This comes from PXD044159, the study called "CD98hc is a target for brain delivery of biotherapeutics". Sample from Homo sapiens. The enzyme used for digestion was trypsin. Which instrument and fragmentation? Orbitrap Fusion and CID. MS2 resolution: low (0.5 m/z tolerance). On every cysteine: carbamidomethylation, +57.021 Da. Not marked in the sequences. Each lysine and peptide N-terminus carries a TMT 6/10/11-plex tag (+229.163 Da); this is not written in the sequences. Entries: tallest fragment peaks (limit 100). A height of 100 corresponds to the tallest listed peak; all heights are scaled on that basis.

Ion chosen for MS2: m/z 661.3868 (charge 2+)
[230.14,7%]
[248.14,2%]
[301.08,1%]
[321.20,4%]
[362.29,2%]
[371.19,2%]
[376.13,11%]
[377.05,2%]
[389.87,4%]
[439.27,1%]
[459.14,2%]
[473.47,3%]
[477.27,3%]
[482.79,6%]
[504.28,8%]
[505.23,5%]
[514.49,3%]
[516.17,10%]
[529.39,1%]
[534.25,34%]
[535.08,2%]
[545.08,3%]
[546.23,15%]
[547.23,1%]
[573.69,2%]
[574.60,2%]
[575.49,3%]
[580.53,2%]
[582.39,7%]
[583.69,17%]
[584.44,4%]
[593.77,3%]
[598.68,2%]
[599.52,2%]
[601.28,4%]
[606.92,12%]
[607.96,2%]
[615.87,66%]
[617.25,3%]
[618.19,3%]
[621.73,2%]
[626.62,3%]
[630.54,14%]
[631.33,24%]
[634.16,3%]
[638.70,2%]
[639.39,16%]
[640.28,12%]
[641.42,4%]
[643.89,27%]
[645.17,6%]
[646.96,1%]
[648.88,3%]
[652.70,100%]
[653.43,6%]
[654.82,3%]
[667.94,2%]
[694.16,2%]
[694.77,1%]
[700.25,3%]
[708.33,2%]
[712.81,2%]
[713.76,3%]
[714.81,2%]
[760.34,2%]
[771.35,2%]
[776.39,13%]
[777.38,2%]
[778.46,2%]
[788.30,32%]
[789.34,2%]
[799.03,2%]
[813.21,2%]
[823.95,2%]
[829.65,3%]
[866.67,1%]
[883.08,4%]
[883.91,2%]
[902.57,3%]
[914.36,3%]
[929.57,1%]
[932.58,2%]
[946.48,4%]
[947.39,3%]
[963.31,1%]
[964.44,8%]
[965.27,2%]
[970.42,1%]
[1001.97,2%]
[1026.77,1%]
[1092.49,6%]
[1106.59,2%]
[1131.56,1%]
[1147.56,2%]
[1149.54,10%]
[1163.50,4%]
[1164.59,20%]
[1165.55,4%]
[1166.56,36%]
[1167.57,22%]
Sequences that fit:
- CRLEGTK | 80%
Measured neutral mass: 1320.759 Da
Peak annotations: 652.70 = precursor-H2O++, 534.25 = y3+, 788.30 = b4+, 631.33 = a3+, 546.23 = b2+, 776.39 = y5+, 376.13 = y1+, 516.17 = y3-H2O+, 946.48 = b6+, 477.27 = y2+, 789.34 = b4+ 13C, 377.05 = y1+ 13C, 777.38 = y5+ 13C, 535.08 = y3+ 13C, 547.23 = b2+ 13C